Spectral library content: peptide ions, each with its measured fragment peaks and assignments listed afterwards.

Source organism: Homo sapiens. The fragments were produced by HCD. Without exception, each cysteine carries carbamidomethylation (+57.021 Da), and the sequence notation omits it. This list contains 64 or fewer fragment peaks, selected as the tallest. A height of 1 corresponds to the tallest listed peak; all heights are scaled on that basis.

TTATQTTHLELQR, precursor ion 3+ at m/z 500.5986
- 187.1073|1.00
- 658.3867|0.77 <y5>
- 130.0859|0.74
- 209.1280|0.72
- 795.4453|0.68 <y6>
- 175.1076|0.64 <a2>
- 997.5397|0.56 <y8>
- 896.4928|0.53 <y7>
- 129.1019|0.51
- 613.8256|0.48 <y10^2+>
- 175.1186|0.48 <y1>
- 545.3019|0.46 <y4>
- 185.0917|0.41 <b2-H2O>
- 203.1022|0.41 <b2>
- 649.3444|0.39 <y11^2+>
- 785.3471|0.39
- 136.0755|0.39
- 110.0709|0.36 <imm. H>
- 416.2604|0.32 <y3>
- 398.2256|0.31 <y6^2+>
- 147.1126|0.30
- 230.1490|0.26
- 145.0970|0.26 <int. TA-CO>
- 554.7906|0.25 <y9-NH3^2+>
- 294.1475|0.25
- 458.2200|0.23
- 230.1130|0.23 <int. TQ>
- 237.1227|0.23
- 600.3440|0.22
- 157.0970|0.22
- 563.3011|0.20 <y9^2+>
- 173.0915|0.20 <int. TA>
- 554.2990|0.19 <y9-H2O^2+>
- 155.0813|0.19 <int. TA-H2O>
- 237.1344|0.19
- 256.1288|0.19 <b3-H2O>
- 587.3459|0.18
- 812.3960|0.17
- 212.1026|0.17 <int. TQ-H2O>
- 254.1499|0.16
- 714.3753|0.16
- 1125.5900|0.16 <y9>
- 271.1751|0.16
- 244.0917|0.15
- 600.8066|0.15
- 158.0919|0.13 <y1-NH3>
- 379.2000|0.13
- 671.2891|0.13
- 248.1603|0.13
- 352.1981|0.13 <int. THL>
- 763.4135|0.12
- 283.1421|0.12
- 604.8246|0.12 <y10-H2O^2+>
- 670.3264|0.12
- 494.2720|0.12
- 778.3781|0.11
- 331.1609|0.11 <int. TQT>
- 566.3310|0.11
- 127.0863|0.11
- 451.7452|0.10
- 272.1725|0.10
- 313.1505|0.10 <int. TQT-H2O>
- 407.1554|0.10
- 542.2666|0.10
Reliability: almost certain

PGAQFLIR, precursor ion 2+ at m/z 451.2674
- 804.4725|1.00 <y7>
- 120.0811|0.55 <imm. F>
- 641.2965|0.50
- 233.1650|0.46 <int. FL-CO>
- 788.3617|0.38
- 747.4510|0.30 <y6>
- 548.3561|0.29 <y4>
- 155.0817|0.27 <b2>
- 676.4136|0.22 <y5>
- 310.1764|0.21
- 512.2546|0.17
- 175.1192|0.16 <y1>
- 226.1187|0.16 <b3>
- 326.1843|0.14 <a4>
- 623.2865|0.13
- 435.2350|0.13
- 381.2202|0.11
- 261.1600|0.10 <int. FL>
- 368.6929|0.10
- 332.1279|0.10
- 401.2867|0.09 <y3>
- 147.1130|0.09
- 277.1185|0.09
- 129.1025|0.08
- 136.0759|0.08
- 127.0869|0.08 <a2>
- 354.1776|0.07 <b4>
- 217.1340|0.07
- 659.3891|0.07 <y5-NH3>
- 302.1502|0.06
- 787.4463|0.06 <y7-NH3>
- 417.2240|0.06
- 408.1579|0.06
- 288.2029|0.06 <y2>
- 130.0866|0.05
- 428.2295|0.05
- 243.1454|0.05
- 829.4028|0.05
- 314.1169|0.05
- 401.2065|0.05
- 110.0717|0.04
- 177.1022|0.04
- 261.0906|0.04
- 421.2238|0.04
- 245.1288|0.04
- 479.1952|0.04
- 682.3298|0.04
- 249.1236|0.03
- 271.1753|0.03 <y2-NH3>
- 198.1238|0.03 <a3>
- 364.1797|0.03
- 292.1670|0.03
- 614.3394|0.03
- 345.2162|0.03
- 290.6471|0.03
- 501.2482|0.03 <b5>
- 363.1800|0.03
- 309.1569|0.02
- 449.2201|0.02
- 658.4042|0.02
- 517.2797|0.02
- 390.2050|0.02
- 155.1550|0.02
- 298.1772|0.02
Reliability: almost certain

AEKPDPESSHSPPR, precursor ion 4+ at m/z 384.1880
- 497.2397|1.00 <y9^2+>
- 129.1020|1.00
- 456.2557|0.51 <y4>
- 369.2239|0.46 <y3>
- 603.2800|0.45 <y11^2+>
- 240.1339|0.40
- 110.0710|0.31 <imm. H>
- 488.2350|0.23 <y13^3+>
- 173.0916|0.20 <a2>
- 541.2623|0.20 <b5>
- 479.2304|0.18
- 297.1613|0.17 <y5^2+>
- 767.3784|0.17 <y7>
- 448.7159|0.16 <y8^2+>
- 102.0547|0.16 <imm. E>
- 470.2250|0.15 <int. EKPD>
- 554.7534|0.15 <y10^2+>
- 213.0868|0.15 <int. PD>
- 439.7072|0.15 <y8-H2O^2+>
- 482.2321|0.14
- 993.4728|0.14 <y9>
- 341.1809|0.12 <int. KPD>
- 227.1017|0.11 <int. PE>
- 185.0911|0.10 <int. SP>
- 896.4136|0.10 <y8>
- 445.2207|0.09 <y12^3+>
- 375.1887|0.09 <y7-H2O^2+>
- 175.1188|0.08 <y1>
- 452.2142|0.08
- 272.1708|0.08 <y2>
- 201.0868|0.08 <b2>
- 199.1069|0.08 <int. PE-CO>
- 331.8293|0.07 <y9^3+>
- 593.3146|0.07 <y5>
- 594.2720|0.07 <y11-H2O^2+>
- 402.5215|0.07 <y11^3+>
- 680.3486|0.07 <y6>
- 271.1340|0.07 <b5^2+>
- 222.1232|0.06
- 439.2158|0.06
- 325.8253|0.06
- 225.0983|0.06 <int. SH>
- 430.7041|0.06
- 340.6770|0.05 <y6^2+>
- 352.1990|0.05 <y3-NH3>
- 255.6173|0.05
- 288.1556|0.05 <y5-H2O^2+>
- 314.1349|0.04 <int. PES>
- 312.1297|0.04 <int. SSH>
- 269.6164|0.04
- 878.4030|0.04 <y8-H2O>
- 185.1155|0.04 <y3^2+>
- 476.2222|0.04
- 323.1726|0.03
- 625.2589|0.03 <int. PESSHS>
- 438.2316|0.03 <int. KPDP>
- 433.5420|0.03
- 567.2780|0.03
- 155.0817|0.03
- 262.1306|0.03 <b5-H2O^2+>
- 510.2339|0.03
- 523.2468|0.03 <b5-H2O>
- 681.3608|0.03
- 426.2152|0.03
Reliability: almost certain

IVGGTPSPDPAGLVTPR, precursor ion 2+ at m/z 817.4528
- 1206.6549|1.00 <y12>
- 810.4872|0.80 <y8>
- 243.1102|0.50
- 1022.5699|0.38 <y10>
- 603.8317|0.29 <y12^2+>
- 342.1787|0.27
- 954.4379|0.25
- 185.1659|0.21 <a2>
- 992.5068|0.20 <b11>
- 132.0773|0.18
- 511.7903|0.17 <y10^2+>
- 226.0835|0.17
- 213.1603|0.16 <b2>
- 297.1565|0.15
- 136.0764|0.13
- 1292.6042|0.12
- 1421.7363|0.12 <y15>
- 410.2440|0.12 <b5-H2O>
- 480.2491|0.11
- 373.2218|0.11 <y3>
- 311.1723|0.11
- 400.2577|0.10 <a5>
- 329.1853|0.10
- 272.1733|0.10 <y2>
- 185.0930|0.10 <int. PS>
- 1109.6058|0.09 <y11>
- 405.7473|0.09 <y8^2+>
- 315.1677|0.09 <int. VGGT>
- 277.1195|0.09
- 1106.5499|0.09
- 325.1518|0.09
- 216.0993|0.09 <int. GGT>
- 397.1734|0.08 <int. PSPD>
- 129.1028|0.08
- 218.1508|0.08
- 120.0813|0.07
- 175.1199|0.07 <y1>
- 808.4449|0.07 <p-H2O^2+>
- 654.3519|0.06 <y13^2+>
- 553.3477|0.06
- 382.2481|0.06
- 428.2521|0.06 <b5>
- 472.2886|0.06 <y4>
- 198.0883|0.06 <int. GGT-H2O>
- 990.4894|0.06
- 209.0567|0.05
- 396.1907|0.05
- 333.1789|0.05
- 413.2184|0.05
- 1085.4680|0.05
- 642.4033|0.04 <y6>
- 794.4077|0.03
- 270.1819|0.03 <b3>
- 249.1247|0.03
- 702.3762|0.03 <y15-H2O^2+>
- 394.1647|0.03
- 1294.6072|0.03
- 382.1740|0.03
- 1204.5991|0.03
- 555.3053|0.03 <y11^2+>
- 1307.7078|0.03 <y13>
- 283.1788|0.03
- 1223.5928|0.03
- 241.1929|0.03
Reliability: almost certain